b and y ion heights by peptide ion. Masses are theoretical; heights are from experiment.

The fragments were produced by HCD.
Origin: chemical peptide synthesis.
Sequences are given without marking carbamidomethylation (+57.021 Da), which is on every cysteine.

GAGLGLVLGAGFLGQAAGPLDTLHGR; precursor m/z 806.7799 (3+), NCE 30
```text
965.516, 100 (y9);
1036.553, 73 (y10);
869.455, 58 (y18++);
925.997, 56 (y19++);
1292.671, 52 (y13);
1107.591, 48 (y11);
908.495, 47 (y8);
583.331, 38 (y5);
975.531, 37 (y20++);
232.140, 33 (y2);
186.087, 29 (b3);
469.277, 24 (b6);
1060.584, 23 (y22++);
698.358, 23 (y6);
299.171, 22 (b4);
805.426, 20 (y16++);
568.345, 19 (b7);
369.199, 18 (y3);
454.751, 18 (y8++);
175.119, 10 (y1);
646.839, 9 (y13++);
1405.755, 9 (y14);
703.381, 9 (y14++);
483.262, 8 (y9++);
811.442, 8 (y7);
1013.578, 8 (b12);
1032.073, 7 (y21++);
482.283, 7 (y4);
681.429, 6 (b8);
356.193, 6 (b5)
```

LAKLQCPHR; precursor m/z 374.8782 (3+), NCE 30
```text
810.404, 100 (y6);
409.231, 93 (y3);
697.320, 82 (y5);
569.261, 73 (y4);
175.119, 54 (y1);
469.753, 48 (y7++);
505.272, 41 (y8++);
405.706, 17 (y6++);
313.223, 14 (b3);
312.178, 13 (y2);
185.128, 10 (b2);
205.119, 9 (y3++);
349.164, 5 (y5++);
426.307, 4 (b4);
285.134, 3 (y4++);
554.366, 2 (b5);
156.593, 1 (y2++)
```

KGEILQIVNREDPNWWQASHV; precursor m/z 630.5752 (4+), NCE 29
```text
803.931, 100 (b14++);
698.383, 78 (b12++);
727.352, 47 (y6);
255.145, 44 (y2);
541.273, 41 (y5);
118.086, 39 (y1);
413.214, 39 (y4);
342.177, 25 (y3);
896.971, 19 (b15++);
669.393, 18 (b6);
428.250, 15 (b4);
913.432, 11 (y7);
782.477, 8 (b7);
186.124, 8 (b2);
746.910, 8 (b13++);
315.166, 7 (b3);
364.180, 6 (y6++);
335.200, 4 (b6++);
457.219, 3 (y7++)
```

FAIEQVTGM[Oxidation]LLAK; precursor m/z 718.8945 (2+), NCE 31
```text
749.423, 100 (y7);
219.113, 85 (b2);
848.491, 65 (y8);
147.113, 59 (y1);
976.550, 56 (y9);
1105.592, 54 (y10);
332.197, 37 (b3);
648.375, 37 (y6);
218.150, 26 (y2);
1218.676, 16 (y11);
589.298, 14 (b5);
375.215, 14 (y7++);
461.239, 12 (b4)
```

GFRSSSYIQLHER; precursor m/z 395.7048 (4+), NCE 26
```text
682.363, 100 (y5);
398.227, 98 (y6++);
554.305, 95 (y4);
441.220, 58 (y3);
479.759, 55 (y7++);
175.119, 40 (y1);
622.294, 35 (b6);
341.685, 30 (y5++);
523.275, 28 (y8++);
304.162, 25 (y2);
535.262, 19 (b5);
795.447, 18 (y6);
448.230, 14 (b4);
361.198, 13 (b3);
221.114, 13 (y3++);
277.656, 11 (y4++);
205.097, 9 (b2);
785.358, 8 (b7);
320.175, 8 (y7+++);
508.264, 7 (y12+++);
181.103, 6 (b3++);
268.135, 5 (b5++);
224.619, 4 (b4++)
```

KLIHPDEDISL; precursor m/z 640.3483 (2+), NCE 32
```text
948.479, 100 (b8);
219.134, 96 (y2);
474.743, 90 (b8++);
492.329, 70 (b4);
1061.563, 62 (b9);
132.102, 30 (y1);
574.801, 22 (b10++);
531.285, 19 (b9++);
1148.595, 15 (b10);
788.367, 13 (y7);
355.270, 9 (b3);
704.409, 7 (b6);
110.071, 7 (H immonium);
833.452, 7 (b7);
925.426, 6 (y8);
417.229, 4 (b7++);
352.708, 3 (b6++);
242.186, 2 (b2);
1038.510, 2 (y9);
589.382, 2 (b5);
332.218, 1 (y3);
1151.594, 1 (y10);
576.288, 1 (y5);
576.301, 1 (y10++)
```

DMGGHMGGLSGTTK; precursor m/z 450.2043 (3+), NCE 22
```text
551.769, 100 (y12++);
720.389, 9 (y8);
493.262, 7 (y5);
617.289, 7 (y13++);
494.748, 7 (y10++);
247.075, 6 (b2);
851.429, 6 (y9);
406.230, 3 (y4);
523.258, 3 (y11++);
743.260, 2 (b8);
147.113, 2 (y1);
498.177, 1 (b5);
248.160, 1 (y2);
247.134, 1 (y5++);
663.367, 1 (y7);
856.344, 1 (b9);
426.218, 1 (y9++)
```

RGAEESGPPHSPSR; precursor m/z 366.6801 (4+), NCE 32
```text
680.347, 100 (y6);
414.210, 90 (b4);
285.167, 83 (b3);
446.236, 62 (y4);
389.204, 47 (y7++);
359.204, 38 (y3);
583.295, 33 (y5);
175.119, 33 (y1);
340.677, 32 (y6++);
292.151, 31 (y5++);
543.252, 21 (b5);
214.130, 20 (b2);
461.230, 14 (y9++);
417.714, 14 (y8++);
777.400, 5 (y7);
262.151, 4 (y2);
180.106, 4 (y3++)
```

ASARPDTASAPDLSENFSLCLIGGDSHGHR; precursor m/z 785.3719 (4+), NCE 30
```text
822.360, 100 (y8);
928.448, 82 (b10);
175.119, 57 (y1);
935.444, 51 (y9);
857.411, 40 (b9);
593.290, 34 (y5);
770.379, 33 (b8);
1048.528, 31 (y10);
943.434, 24 (y17++);
699.342, 23 (b7);
627.310, 22 (b13++);
1140.528, 21 (b12);
704.841, 20 (y13++);
737.680, 19 (y20+++);
1208.559, 17 (y11);
598.294, 16 (b6);
1141.535, 15 (y21++);
1321.643, 15 (y12);
386.215, 15 (b4);
159.076, 15 (b2);
429.209, 15 (b9++);
661.325, 14 (y12++);
1057.490, 14 (y19++);
835.397, 13 (y15++);
506.258, 13 (y4);
705.329, 13 (y19+++);
918.424, 12 (y26+++);
483.267, 11 (b5);
899.918, 11 (y16++);
1106.016, 11 (y20++);
369.199, 11 (y3);
604.783, 11 (y11++)
```

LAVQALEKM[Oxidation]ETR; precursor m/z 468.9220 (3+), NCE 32
```text
185.128, 100 (b2);
610.819, 94 (y10++);
646.337, 83 (y11++);
276.167, 63 (y2);
497.255, 63 (y8++);
561.285, 60 (y9++);
993.503, 40 (y8);
809.382, 35 (y6);
680.340, 28 (y5);
922.466, 28 (y7);
461.737, 19 (y7++);
405.209, 18 (y3);
175.119, 13 (y1);
340.673, 11 (y5++);
1121.562, 8 (y9);
483.293, 5 (b5);
412.255, 5 (b4);
284.197, 5 (b3);
565.300, 3 (b10++);
615.824, 2 (b11++);
276.626, 1 (y4++)
```